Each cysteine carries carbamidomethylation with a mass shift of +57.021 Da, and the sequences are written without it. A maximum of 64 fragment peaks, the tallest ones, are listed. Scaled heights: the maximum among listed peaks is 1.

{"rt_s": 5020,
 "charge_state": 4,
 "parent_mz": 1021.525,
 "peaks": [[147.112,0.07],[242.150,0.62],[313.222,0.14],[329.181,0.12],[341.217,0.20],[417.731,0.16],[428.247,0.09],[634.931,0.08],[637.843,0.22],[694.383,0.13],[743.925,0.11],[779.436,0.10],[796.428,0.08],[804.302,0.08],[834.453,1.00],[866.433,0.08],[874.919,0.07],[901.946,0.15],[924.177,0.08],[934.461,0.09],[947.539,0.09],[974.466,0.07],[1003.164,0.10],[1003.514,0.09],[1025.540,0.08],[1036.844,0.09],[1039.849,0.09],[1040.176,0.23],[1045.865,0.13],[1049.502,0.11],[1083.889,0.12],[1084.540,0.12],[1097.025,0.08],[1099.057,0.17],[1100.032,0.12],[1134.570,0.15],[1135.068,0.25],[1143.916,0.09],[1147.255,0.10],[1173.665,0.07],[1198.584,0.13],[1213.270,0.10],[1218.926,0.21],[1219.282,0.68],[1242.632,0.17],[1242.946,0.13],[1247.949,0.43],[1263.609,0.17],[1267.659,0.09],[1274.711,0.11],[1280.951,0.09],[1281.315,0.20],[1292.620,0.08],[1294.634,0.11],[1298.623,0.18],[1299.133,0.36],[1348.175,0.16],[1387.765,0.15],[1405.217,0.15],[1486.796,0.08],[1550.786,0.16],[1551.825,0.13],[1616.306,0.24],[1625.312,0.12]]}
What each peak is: y1 = 147.112; y7 = 834.453; y7^2 = 417.731; y8 = 947.539; y14 = 1550.786; y16^2 = 901.946; y19^2 = 1049.502; y20^2 = 1099.057; y21^2 = 1134.570; y22^2 = 1198.584; y24^2 = 1298.623; y25^2 = 1348.175; y34^3 = 1247.949; y37^4 = 1003.514; b3 = 242.150; b4 = 341.217; b5 = 428.247; b12^2 = 637.843; b13 = 1387.765; b13^2 = 694.383; b14^2 = 743.925; b15^2 = 779.436; b29^3 = 1003.164; b30^3 = 1045.865; b31-NH3^2 = 1616.306; a4 = 313.222; int. SQI = 329.181; y21^2 13C = 1135.068; y24^2 13C = 1299.133
Peptide: AGLVSPELHEQLLVAEQAVTGHHDPFSGSQIPLFQAMK with an M+1 precursor (uncertain); AGLVSPELHEQLLVAEQ[Deamidated]AVTGHHDPFSGSQIPLFQAMK (outside chance)
Either deamidation, or the instrument picked a heavier isotope.
Species: Homo sapiens; Measured neutral mass: 4082.071 Da (M+1 peak)

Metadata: Source species: Homo sapiens. The digesting enzyme was trypsin. The method of fragmentation was HCD.